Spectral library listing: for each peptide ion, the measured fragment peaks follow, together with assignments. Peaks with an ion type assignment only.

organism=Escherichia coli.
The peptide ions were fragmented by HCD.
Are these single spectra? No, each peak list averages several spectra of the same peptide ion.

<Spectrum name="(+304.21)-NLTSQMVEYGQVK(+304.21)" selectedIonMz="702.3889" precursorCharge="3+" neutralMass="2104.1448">
<mz>101.072 102.056 104.054 136.076 186.088 216.099 221.093 229.119 305.210 349.152 419.254 451.317 504.344 532.339 550.386 615.379 633.388 661.419 678.445 718.440 720.420 735.466 820.485 830.468 848.479 898.531 951.526 979.519 1027.572 1078.587 1207.633</mz>
<RelativeIntensity>27 9 57 96 20 14 10 15 15 14 47 100 11 39 46 8 23 7 8 7 13 35 9 17 81 16 9 52 11 18 26</RelativeIntensity>
<annotation>"imm. Q" "imm. E" "imm. M" "imm. Y" "internal GQ" "internal SQ" "internal YG" "internal VE" "tag ion" "internal YGQ" "b(1)+" "y(1)+" "a(2)+" "b(2)+" "y(2)+" "b(3)-H2O+" "b(3)+" "y(3)-NH3+" "y(3)+" "y(4)-NH3+" "b(4)+" "y(4)+" "a(5)+" "b(5)-H2O+" "b(5)+" "y(5)+" "a(6)+" "b(6)+" "y(6)+" "b(7)+" "b(8)+"</annotation>
</Spectrum>
Reliability: very high, 99%

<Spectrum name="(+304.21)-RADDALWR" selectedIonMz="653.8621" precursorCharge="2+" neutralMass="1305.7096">
<mz>158.093 159.092 175.120 305.210 344.172 361.200 381.706 417.225 473.765 474.273 545.323 645.351 647.389 660.344 745.378 762.404 833.441 918.521 946.524</mz>
<RelativeIntensity>13 61 100 46 20 5 17 9 5 7 57 63 27 13 13 45 13 7 24</RelativeIntensity>
<annotation>"y(1)-NH3+" "imm. W" "y(1)+" "tag ion" "y(2)-NH3+" "y(2)+" "b(4)++" "b(5)++" "b(6)++" "y(3)+" "y(4)+" "parent-NH3++" "b(3)+" "y(5)+" "b(4)-NH3+" "b(4)+" "b(5)+" "a(6)+" "b(6)+"</annotation>
</Spectrum>
Reliability: very high, 99%

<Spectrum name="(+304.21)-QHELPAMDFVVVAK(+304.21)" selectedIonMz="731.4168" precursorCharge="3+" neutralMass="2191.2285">
<mz>101.072 102.056 110.072 305.211 350.191 406.734 415.166 433.271 451.318 452.328 490.779 522.357 613.813 621.426 687.352 699.381 720.497 812.460</mz>
<RelativeIntensity>20 17 47 43 22 27 36 22 100 15 23 44 65 35 12 20 18 43</RelativeIntensity>
<annotation>"imm. Q" "imm. E" "imm. H" "tag ion" "b(3)++" "b(4)++" "internal PAMD" "b(1)+" "y(1)+" "y(1)+ M+1" "b(6)++" "y(2)+" "b(8)++" "y(3)+" "b(9)++" "b(3)+" "y(4)+" "b(4)+"</annotation>
</Spectrum>
Reliability: very high, 99%

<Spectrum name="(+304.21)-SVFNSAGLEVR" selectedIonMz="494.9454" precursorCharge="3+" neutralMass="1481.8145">
<mz>102.056 131.083 143.119 158.094 159.078 171.114 175.120 184.073 202.083 257.163 262.121 274.189 300.157 305.212 392.244 403.233 463.318 473.303 491.314 516.317 573.340 610.387 638.382 644.378 731.409 752.426 828.430 845.453</mz>
<RelativeIntensity>14 13 21 25 9 20 63 12 11 15 16 77 13 16 100 23 27 36 92 12 99 12 34 38 30 14 10 20</RelativeIntensity>
<annotation>"imm. E" "internal SA-CO" "internal GL-CO" "y(1)-NH3+" "internal SA" "internal GL" "y(1)+" "internal NS-H2O" "internal NS" "y(2)-NH3+" "internal FN" "y(2)+" "internal GLE" "tag ion" "b(1)+" "y(3)+" "a(2)+" "b(2)-H2O+" "b(2)+" "y(4)+" "y(5)+" "a(3)+" "b(3)+" "y(6)+" "y(7)+" "b(4)+" "y(8)-NH3+" "y(8)+"</annotation>
</Spectrum>
Reliability: very high, 99%

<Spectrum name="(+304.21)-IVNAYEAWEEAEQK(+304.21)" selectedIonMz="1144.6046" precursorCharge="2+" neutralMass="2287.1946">
<mz>136.077 159.094 305.212 390.305 418.297 451.323 517.366 562.360 579.378 631.411 702.449 708.430 779.463 865.512 908.511 994.560 1037.564 1065.592 1066.594 1251.666</mz>
<RelativeIntensity>8 12 47 17 100 30 34 9 12 24 24 10 11 13 9 18 10 17 17 8</RelativeIntensity>
<annotation>"imm. Y" "imm. W" "tag ion" "a(1)+" "b(1)+" "y(1)+" "b(2)+" "y(2)-NH3+" "y(2)+" "b(3)+" "b(4)+" "y(3)+" "y(4)+" "b(5)+" "y(5)+" "b(6)+" "y(6)+" "b(7)+" "b(7)+ M+1" "b(8)+"</annotation>
</Spectrum>
Reliability: very high, 99%